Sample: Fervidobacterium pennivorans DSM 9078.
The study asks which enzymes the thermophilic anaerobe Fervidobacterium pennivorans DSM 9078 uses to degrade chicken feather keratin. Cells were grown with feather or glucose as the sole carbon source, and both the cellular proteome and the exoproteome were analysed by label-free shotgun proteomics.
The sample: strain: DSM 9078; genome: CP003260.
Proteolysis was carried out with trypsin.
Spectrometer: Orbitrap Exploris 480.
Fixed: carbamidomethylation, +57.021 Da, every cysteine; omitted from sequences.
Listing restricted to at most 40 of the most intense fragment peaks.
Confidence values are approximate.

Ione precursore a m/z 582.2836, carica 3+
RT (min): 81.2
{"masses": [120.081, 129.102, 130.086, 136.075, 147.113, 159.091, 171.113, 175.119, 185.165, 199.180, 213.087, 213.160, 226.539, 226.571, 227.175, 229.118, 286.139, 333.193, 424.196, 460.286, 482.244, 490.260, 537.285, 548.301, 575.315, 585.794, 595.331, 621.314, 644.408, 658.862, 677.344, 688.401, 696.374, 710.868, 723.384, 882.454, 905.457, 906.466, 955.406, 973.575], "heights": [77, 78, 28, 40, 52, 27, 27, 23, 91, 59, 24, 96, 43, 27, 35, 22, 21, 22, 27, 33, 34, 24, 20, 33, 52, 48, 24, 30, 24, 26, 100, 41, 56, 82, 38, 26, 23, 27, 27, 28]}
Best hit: RIMFEIDSSEGFWK
Assignment confidence: very strong
Formula: C80H117N19O23S | Calculated monoisotopic mass: 1743.8290 Da | Precursor error: -0.0 ppm | Cleavages seen: 7 of 13 | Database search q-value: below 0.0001 | Organism: Fervidobacterium pennivorans | Observed mass: 1743.829 Da | Peptide ends: one end was not made by the enzyme
What each peak is:
677.344 → b5
129.102 → y1-H2O
120.081 → imm F
147.113 → y1
548.301 → b4
130.086 → y1-NH3
955.406 → y8
159.091 → imm W
905.457 → b7
333.193 → y2
537.285 → y4